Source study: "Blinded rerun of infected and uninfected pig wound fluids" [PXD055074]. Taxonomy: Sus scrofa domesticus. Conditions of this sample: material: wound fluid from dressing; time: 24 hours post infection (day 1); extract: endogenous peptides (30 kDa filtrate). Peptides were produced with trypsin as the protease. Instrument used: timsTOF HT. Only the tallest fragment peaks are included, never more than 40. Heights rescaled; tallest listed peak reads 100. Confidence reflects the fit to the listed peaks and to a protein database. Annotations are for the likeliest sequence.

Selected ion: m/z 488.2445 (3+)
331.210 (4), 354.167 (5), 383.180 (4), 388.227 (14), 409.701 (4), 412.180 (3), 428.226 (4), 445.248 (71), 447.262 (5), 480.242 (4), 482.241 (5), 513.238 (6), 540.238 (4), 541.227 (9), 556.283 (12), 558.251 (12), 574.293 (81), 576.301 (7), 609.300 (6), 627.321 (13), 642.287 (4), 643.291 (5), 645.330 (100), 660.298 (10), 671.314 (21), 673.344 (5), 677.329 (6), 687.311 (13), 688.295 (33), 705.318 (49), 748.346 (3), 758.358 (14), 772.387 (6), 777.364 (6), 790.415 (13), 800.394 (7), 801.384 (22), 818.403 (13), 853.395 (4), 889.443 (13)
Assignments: 331.210: y3, 388.227: y4, 409.701: b7^2, 412.180: b4-NH3, 428.226: y5-NH3, 445.248: y5, 482.241: precursor-H2O^3, 540.238: b5-H2O, 541.227: b5-NH3, 556.283: y6-H2O, 558.251: b5, 574.293: y6, 627.321: y7-H2O, 645.330: y7, 687.311: b6-H2O, 688.295: b6-NH3, 705.318: b6, 800.394: b7-H2O, 801.384: b7-NH3, 818.403: b7, 889.443: b8
Call: QDKGEFLAEGGGVR (99%)
Modified residues: none
Formula: C62H99N19O22
Calculated mass: 1461.7212 Da
Precursor error: -6.5 ppm
Observed mass: 1461.712 Da
Cleavage: one end was not made by the enzyme
Order not fixed by the main ion series: Q1-E5, G12-R14